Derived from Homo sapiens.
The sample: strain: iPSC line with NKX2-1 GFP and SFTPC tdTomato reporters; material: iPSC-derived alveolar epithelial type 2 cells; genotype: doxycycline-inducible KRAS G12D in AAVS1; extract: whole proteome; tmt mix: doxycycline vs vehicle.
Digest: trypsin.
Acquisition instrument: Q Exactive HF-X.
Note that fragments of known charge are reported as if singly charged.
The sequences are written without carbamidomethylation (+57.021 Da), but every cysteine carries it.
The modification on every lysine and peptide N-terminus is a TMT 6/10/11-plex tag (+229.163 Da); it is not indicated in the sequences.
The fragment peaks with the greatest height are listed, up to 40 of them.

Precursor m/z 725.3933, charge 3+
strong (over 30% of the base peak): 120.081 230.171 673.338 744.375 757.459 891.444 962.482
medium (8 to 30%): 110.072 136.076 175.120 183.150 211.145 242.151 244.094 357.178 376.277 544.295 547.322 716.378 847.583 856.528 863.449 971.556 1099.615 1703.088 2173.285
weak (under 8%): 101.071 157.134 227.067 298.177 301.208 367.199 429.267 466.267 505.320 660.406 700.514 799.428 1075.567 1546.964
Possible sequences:
- AQDEAFALQDVPLSSVVR	high, 99%
Modifications: only the fixed ones | Calculated mass: 2173.1582 Da | Precursor error: -0.1 ppm | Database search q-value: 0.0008 | Source protein: Large ribosomal subunit protein uL11m (MRPL11, Q9Y3B7) | Residues: 125-142 | Observed mass: 2173.158 Da
Fragment matches: immonium Q = 101.07 | immonium F = 120.08 | y1 = 175.12 | internal-PL-CO = 183.15 | internal-PL = 211.15 | tag ion = 230.17 | internal-LQ = 242.15 | internal-QD = 244.09 | internal-PLS = 298.18 | b1 = 301.21 | internal-LQD = 357.18 | b2 = 429.27 | b3 = 544.30 | y5 = 547.32 | y6 = 660.41 | b4 = 673.34 | a5 = 716.38 | b5 = 744.38 | y7 = 757.46 | y8 = 856.53 | a6 = 863.45 | b6 = 891.44 | b7 = 962.48 | y9 = 971.56 | b8 = 1075.57 | y10 = 1099.62